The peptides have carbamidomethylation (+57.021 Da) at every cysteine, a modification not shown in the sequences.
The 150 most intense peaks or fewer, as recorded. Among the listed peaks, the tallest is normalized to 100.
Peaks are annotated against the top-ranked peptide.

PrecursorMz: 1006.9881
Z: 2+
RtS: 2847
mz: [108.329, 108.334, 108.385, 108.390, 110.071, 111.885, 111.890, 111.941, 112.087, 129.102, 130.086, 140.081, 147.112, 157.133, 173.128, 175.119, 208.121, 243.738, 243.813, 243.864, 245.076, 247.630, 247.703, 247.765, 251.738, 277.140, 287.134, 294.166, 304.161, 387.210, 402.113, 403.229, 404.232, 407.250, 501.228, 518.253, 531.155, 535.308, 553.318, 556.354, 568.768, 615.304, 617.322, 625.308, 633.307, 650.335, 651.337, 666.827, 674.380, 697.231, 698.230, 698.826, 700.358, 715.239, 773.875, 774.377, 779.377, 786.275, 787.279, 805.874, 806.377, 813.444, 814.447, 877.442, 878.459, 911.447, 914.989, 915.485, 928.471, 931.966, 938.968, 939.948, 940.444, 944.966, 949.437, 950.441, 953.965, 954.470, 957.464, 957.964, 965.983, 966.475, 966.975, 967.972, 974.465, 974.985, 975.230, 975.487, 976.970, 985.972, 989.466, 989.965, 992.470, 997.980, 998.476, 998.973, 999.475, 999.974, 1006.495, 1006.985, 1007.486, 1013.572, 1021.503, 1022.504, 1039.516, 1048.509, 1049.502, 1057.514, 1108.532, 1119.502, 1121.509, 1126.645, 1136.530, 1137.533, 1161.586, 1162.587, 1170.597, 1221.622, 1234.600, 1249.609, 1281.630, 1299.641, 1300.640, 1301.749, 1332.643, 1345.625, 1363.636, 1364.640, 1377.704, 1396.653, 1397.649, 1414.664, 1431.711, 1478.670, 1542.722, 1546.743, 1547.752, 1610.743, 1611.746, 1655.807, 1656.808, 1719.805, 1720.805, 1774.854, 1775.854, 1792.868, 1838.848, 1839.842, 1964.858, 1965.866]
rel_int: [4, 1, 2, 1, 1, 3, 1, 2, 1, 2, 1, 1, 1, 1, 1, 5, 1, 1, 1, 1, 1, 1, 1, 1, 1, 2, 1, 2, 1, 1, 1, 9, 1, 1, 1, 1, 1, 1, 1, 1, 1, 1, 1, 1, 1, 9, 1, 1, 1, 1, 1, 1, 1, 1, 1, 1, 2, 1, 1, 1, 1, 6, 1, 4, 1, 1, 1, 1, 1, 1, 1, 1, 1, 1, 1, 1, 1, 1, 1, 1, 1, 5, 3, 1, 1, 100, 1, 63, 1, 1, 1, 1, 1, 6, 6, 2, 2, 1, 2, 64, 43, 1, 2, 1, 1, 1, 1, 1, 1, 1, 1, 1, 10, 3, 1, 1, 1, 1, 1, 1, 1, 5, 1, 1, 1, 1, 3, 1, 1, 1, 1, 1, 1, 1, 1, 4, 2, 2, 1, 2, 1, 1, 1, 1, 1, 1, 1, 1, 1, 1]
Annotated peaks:
| m/z | ion |
|---|---|
| 175.119 | y1 |
| 304.161 | y2 |
| 403.229 | y3 |
| 518.253 | y4 |
| 617.322 | y5 |
| 877.442 | y7 |
| 992.470 | y8 |
| 1121.509 | y9 |
| 1234.600 | y10 |
| 1363.636 | y11 |
| 1478.670 | y12 |
| 1719.805 | y14 |
| 294.166 | b2 |
| 407.250 | b3 |
| 535.308 | b4 |
| 650.335 | b5 |
| 779.377 | b6 |
| 1021.503 | b8 |
| 1136.530 | b9 |
| 568.768 | b9++ |
| 1249.609 | b10 |
| 625.308 | b10++ |
| 1396.653 | b11 |
| 698.826 | b11++ |
| 1610.743 | b13 |
| 805.874 | b13++ |
| 1838.848 | b15 |
| 287.134 | y2-NH3 |
| 501.228 | y4-NH3 |
| 700.358 | y6-CH4SO |
| 813.444 | y7-CH4SO |
| 928.471 | y8-CH4SO |
| 974.465 | y8-H2O |
| 1057.514 | y9-CH4SO |
| 1170.597 | y10-CH4SO |
| 1299.641 | y11-CH4SO |
| 1345.625 | y11-H2O |
| 1414.664 | y12-CH4SO |
| 1542.722 | y13-CH4SO |
| 1655.807 | y14-CH4SO |
| 277.140 | b2-NH3 |
| 633.307 | b5-NH3 |
| 1119.502 | b9-NH3 |
| 1332.643 | b11-CH4SO |
| 1431.711 | b12-CH4SO |
| 1546.743 | b13-CH4SO |
| 1774.854 | b15-CH4SO |
| 1108.532 | a9 |
| 1221.622 | a10 |
| 974.985 | parent-CH4SO++ |
| 997.980 | parent-H2O++ |
| 1006.985 | parent++ |
| 110.071 | imm H |
| 112.087 | imm R-NH3 |
| 404.232 | y3 iso1 |
| 651.337 | b5 iso1 |
| 806.377 | b13++ iso1 |
| 814.447 | y7-CH4SO iso1 |
| 975.487 | parent-CH4SO++ iso1 |
| 998.476 | parent-H2O++ iso1 |
| 998.973 | parent-H2O++ iso2 |
| 999.475 | parent-H2O++ iso3 |
| 1007.486 | parent++ iso1 |
| 1022.504 | b8 iso1 |
| 1137.533 | b9 iso1 |
| 1300.640 | y11-CH4SO iso1 |
| 1364.640 | y11 iso1 |
| 1397.649 | b11 iso1 |
| 1547.752 | b13-CH4SO iso1 |
| 1611.746 | b13 iso1 |
| 1656.808 | y14-CH4SO iso1 |
| 1720.805 | y14 iso1 |
| 1775.854 | b15-CH4SO iso1 |
| 1839.842 | b15 iso1 |
Top hit: HRLQN(+0.98)EIEDLM(+15.99)VDVER - 80%; HRLQ(+0.98)NEIEDLM(+15.99)VDVER - 15%
Too few site-determining ions to place the modification firmly.

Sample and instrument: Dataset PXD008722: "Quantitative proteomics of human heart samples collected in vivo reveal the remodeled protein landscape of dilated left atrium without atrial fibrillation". Source organism: Homo sapiens. The proteins had been digested by trypsin. Mass spectrometer Q Exactive, fragmentation HCD.